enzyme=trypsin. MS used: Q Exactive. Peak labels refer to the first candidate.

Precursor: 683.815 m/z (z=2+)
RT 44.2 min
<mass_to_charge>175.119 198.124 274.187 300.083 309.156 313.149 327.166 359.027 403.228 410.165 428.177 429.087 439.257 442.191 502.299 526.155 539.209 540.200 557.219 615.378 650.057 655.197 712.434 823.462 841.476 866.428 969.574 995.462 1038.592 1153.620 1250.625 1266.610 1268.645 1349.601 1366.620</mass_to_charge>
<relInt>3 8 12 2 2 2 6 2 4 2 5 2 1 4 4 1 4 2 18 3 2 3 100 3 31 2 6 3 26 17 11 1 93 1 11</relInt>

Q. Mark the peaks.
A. y6+ (712.434); y7+ (841.476); y9-H3PO4+ (1038.592); b5-H3PO4+ (557.219); y10-H3PO4+ (1153.620); y2+ (274.187); prec+ (1366.620); y8+ (969.574); b4-H3PO4+ (428.177); y4+ (502.299); y3+ (403.228); y1+ (175.119); b5+ (655.197); b9-H3PO4+ (995.462); y5+ (615.378); y7-H2O+ (823.462); b3-H3PO4+ (300.083); b8-H3PO4+ (866.428); EPIV internal (439.257); b4+ (526.155)

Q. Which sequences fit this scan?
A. DDS(+79.97)KEPIVEVR, probability 0.99

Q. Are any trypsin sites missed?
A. Total missed: 1 (after K4).

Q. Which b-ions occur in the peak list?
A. b4 and b5.

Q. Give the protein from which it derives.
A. Neural cell adhesion molecule 1-like isoform X1 (LOC113038587, A0A6P6IZU5, Carassius auratus), residues 812 to 822.